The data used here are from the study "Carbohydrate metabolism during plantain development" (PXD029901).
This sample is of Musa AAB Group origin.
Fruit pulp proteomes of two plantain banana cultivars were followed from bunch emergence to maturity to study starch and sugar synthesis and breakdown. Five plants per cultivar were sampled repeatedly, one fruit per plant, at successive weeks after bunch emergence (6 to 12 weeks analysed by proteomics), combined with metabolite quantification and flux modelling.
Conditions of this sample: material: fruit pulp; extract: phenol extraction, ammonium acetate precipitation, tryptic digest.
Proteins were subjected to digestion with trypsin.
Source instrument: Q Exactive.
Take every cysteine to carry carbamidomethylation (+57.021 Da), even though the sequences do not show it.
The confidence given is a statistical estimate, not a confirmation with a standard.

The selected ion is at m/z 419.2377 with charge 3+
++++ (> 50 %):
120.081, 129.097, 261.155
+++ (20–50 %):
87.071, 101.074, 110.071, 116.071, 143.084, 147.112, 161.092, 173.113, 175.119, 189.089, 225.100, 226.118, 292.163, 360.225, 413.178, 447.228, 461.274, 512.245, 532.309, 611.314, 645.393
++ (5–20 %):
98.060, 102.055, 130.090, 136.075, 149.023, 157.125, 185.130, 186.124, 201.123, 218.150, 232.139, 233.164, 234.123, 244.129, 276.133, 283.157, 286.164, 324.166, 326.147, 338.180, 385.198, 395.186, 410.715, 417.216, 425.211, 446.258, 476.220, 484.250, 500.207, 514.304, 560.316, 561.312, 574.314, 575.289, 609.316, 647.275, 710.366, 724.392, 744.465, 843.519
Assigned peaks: 147.11 is y1 +K; 261.16 is y2 +N; 360.23 is y3 +V; 461.27 is y4 +T; 532.31 is y5 +A; 645.39 is y6 +L; 744.47 is y7 +V; 843.52 is y8 +V; 189.09 is b2 +ST; 413.18 is b4 +SH; 512.25 is b5 +V; 611.31 is b6 +V; 724.39 is b7 +L; 244.13 is y2-NH3; 514.30 is y5-H2O; 161.09 is a2; 484.25 is a5; 324.17 is internal SHV; 326.15 is internal TSH; 425.21 is internal TSHV; 110.07 is imm. H
Putative peptide: STSHVVLATVNK, probability 0.99
Modified residues: none; Elemental formula: C54H94N16O18; Precursor mass error: -1.5 ppm; Bond coverage: 9 of 11; Observed mass: 1254.691 Da